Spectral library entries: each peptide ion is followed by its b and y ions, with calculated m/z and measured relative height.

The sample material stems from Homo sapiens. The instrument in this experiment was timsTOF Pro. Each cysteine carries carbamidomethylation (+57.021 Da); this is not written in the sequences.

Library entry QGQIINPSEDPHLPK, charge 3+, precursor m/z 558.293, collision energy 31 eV
244.1656 / 78 (y2)
314.1459 / 100 (b3)
357.2496 / 34 (y3)
427.2299 / 37 (b4)
494.3085 / 17 (y4)
510.2614 / 61 (y9(2+))
540.3140 / 23 (b5)
567.2829 / 69 (y10(2+))
591.3613 / 45 (y5)
654.3569 / 59 (b6)
706.3882 / 67 (y6)
835.4308 / 25 (y7)
922.4629 / 24 (y8)
1019.5156 / 33 (y9)
1133.5586 / 61 (y10)

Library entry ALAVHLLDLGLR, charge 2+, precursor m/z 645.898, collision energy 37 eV
256.1656 / 31 (b3)
345.2245 / 22 (y3)
458.3085 / 100 (y4)
492.2929 / 32 (b5)
573.3355 / 25 (y5)
686.4196 / 39 (y6)
799.5036 / 46 (y7)
833.4880 / 22 (b8)
936.5625 / 53 (y8)
1035.6310 / 62 (y9)
1106.6681 / 31 (y10)

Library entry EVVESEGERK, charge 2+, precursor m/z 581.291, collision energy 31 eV
303.2139 / 52 (y2)
328.1867 / 28 (b3)
618.3206 / 24 (y5)
705.3526 / 47 (y6)
834.3952 / 100 (y7)
859.3680 / 45 (b8)
933.4636 / 21 (y8)
1032.5320 / 30 (y9)

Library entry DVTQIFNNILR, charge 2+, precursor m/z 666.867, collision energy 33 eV
444.2089 / 33 (b4)
515.3300 / 37 (y4)
557.2930 / 38 (b5)
629.3729 / 20 (y5)
776.4413 / 100 (y6)
889.5254 / 68 (y7)
1017.5840 / 61 (y8)
1118.6317 / 29 (y9)